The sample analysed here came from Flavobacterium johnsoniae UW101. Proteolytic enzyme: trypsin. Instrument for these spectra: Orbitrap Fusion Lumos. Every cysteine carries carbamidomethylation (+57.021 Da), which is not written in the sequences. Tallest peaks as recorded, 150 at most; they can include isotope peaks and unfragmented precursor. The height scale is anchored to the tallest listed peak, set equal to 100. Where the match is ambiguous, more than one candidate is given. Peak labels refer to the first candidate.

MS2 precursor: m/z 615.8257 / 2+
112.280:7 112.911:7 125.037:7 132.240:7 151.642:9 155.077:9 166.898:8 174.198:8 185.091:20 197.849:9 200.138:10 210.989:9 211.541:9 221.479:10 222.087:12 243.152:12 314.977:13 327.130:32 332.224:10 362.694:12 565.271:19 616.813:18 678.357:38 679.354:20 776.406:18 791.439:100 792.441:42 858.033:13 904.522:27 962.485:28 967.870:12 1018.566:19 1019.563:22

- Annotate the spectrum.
  791.439: y(6)+
792.441: y(6)+ M+1
678.357: y(5)+
327.130: b(3)+
904.522: y(7)+
1019.563: y(8)+ M+1
185.091: a(2)+
565.271: y(4)+
1018.566: y(8)+

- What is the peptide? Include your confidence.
  DPNIILNFER (0.99)

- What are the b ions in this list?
  b3.

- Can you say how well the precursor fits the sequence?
  Taking 615.8275 as the calculated m/z, the error equals -2.9 ppm.

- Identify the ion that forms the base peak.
  mz=791.439; ion=y(6)+; description=the last 6 residues (ILNFER), charge 1+